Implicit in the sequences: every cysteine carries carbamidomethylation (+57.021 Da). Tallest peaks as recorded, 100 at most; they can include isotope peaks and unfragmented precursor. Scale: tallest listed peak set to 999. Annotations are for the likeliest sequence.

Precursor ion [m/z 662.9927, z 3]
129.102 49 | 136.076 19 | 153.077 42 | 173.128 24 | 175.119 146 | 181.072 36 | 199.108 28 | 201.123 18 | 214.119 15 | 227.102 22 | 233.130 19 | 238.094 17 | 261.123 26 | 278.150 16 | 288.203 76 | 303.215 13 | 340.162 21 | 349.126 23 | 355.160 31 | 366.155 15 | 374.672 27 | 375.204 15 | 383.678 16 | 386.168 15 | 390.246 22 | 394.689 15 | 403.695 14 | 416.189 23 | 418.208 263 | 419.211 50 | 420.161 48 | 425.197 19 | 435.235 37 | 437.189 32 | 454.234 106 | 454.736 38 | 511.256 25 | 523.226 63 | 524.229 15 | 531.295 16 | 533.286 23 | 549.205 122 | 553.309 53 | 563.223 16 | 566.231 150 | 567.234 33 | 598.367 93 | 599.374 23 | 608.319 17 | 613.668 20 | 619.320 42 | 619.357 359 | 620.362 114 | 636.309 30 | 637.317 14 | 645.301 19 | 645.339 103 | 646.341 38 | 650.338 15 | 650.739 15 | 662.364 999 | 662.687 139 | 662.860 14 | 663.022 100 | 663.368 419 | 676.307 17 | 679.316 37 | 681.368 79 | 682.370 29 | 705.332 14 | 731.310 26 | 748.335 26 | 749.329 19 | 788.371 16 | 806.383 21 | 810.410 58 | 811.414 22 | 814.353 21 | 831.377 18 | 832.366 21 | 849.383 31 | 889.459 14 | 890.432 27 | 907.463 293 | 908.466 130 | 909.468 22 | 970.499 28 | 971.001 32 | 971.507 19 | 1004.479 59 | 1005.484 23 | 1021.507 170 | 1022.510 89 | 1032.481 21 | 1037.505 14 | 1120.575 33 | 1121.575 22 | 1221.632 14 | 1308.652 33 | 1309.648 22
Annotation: 175.12 [y1 +R]; 303.22 [y2 +K]; 390.25 [y3 +S]; 553.31 [y4 +Y]; 681.37 [y5 +Q]; 810.41 [y6 +E]; 907.46 [y7 +P]; 454.23 [y7++]; 1021.51 [y8 +N]; 511.26 [y8++]; 1120.58 [y9 +V]; 1221.63 [y10 +T]; 1308.65 [y11 +S]; 181.07 [b1 +(+43.01)-H]; 238.09 [b2 +G]; 366.16 [b4 +AG]; 437.19 [b5 +A]; 566.23 [b6 +E]; 679.32 [b7 +I]; 340.16 [b7++]; 383.68 [b8++ +S]; 889.46 [y7-H2O]; 890.43 [y7-NH3]; 1004.48 [y8-NH3]; 748.34 [b8-H2O]; 374.67 [b8-H2O++]; 849.38 [b9-H2O]; 425.20 [b9-H2O++]; 153.08 [a1]; 173.13 [internal-IS-CO]; 199.11 [internal-PE-CO]; 201.12 [internal-IS]; 214.12 [internal-VN]; 227.10 [internal-PE]; 355.16 [internal-PEQ]; 136.08 [Y immonium]; 454.74 [y7++ iso1]; 567.23 [b6 iso1]; 682.37 [y5 iso1]; 811.41 [y6 iso1]; 908.47 [y7 iso1]; 909.47 [y7 iso2]; 1005.48 [y8-NH3 iso1]; 1022.51 [y8 iso1]; 1121.58 [y9 iso1]; 1309.65 [y11 iso1]
Likeliest peptide: (+43.01)-HGAGAEISTVNPEQYSKR
Confidence: 0.99
Modifications: carbamylation on the N-terminus
Elemental formula: C83H131N27O30
Calculated mass: 1985.9555 Da
Mass error: +0.4 ppm
Backbone bonds with an ion: 16 of 17
Order not fixed by the main ion series: A3-G4

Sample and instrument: The material is from Homo sapiens. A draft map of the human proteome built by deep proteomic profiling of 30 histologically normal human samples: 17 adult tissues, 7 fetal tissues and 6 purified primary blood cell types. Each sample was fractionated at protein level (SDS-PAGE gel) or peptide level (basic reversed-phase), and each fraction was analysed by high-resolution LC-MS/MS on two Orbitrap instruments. Sample details: clinical group: histologically normal; time: fetal; material: ovary; extract: basic reversed-phase peptide fractionation; method: basic reversed-phase fractionation, LTQ Orbitrap Elite; fraction: 16. Enzyme: trypsin. Fragmentation type: HCD.